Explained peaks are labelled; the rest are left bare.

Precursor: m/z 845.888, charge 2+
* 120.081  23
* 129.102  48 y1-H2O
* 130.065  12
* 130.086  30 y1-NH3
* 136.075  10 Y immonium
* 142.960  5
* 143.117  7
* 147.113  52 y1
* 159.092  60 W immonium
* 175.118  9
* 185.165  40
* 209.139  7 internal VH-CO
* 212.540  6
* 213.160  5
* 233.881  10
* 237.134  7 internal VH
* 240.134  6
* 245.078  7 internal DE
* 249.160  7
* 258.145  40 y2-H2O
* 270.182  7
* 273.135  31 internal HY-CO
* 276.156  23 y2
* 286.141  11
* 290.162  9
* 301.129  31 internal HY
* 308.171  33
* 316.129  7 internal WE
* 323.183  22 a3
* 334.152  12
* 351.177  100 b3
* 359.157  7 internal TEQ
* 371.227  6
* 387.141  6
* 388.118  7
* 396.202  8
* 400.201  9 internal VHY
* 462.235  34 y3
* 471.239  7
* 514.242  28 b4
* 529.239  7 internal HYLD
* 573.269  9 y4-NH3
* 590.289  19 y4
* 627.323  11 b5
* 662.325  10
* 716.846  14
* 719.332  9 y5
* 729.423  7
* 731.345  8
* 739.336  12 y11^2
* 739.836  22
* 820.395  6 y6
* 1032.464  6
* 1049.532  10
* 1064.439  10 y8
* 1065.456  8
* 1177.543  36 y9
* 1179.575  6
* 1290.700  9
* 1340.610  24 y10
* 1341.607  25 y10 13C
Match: (carb)-AVHYLDETEQWEK (0.99)
Elemental formula: C75H107N19O26
Monoisotopic mass: 1689.7635 Da
Bond coverage: 10 of 12
Species: Homo sapiens

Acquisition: Sample: Homo sapiens. Sample details: material: lung tissue; clinical group: adjacent non-tumor lung; method: label-free LC-MS/MS, Q Exactive, basic reversed-phase fractionation; fraction: bRPLC fraction 02. Acquired with HCD fragmentation.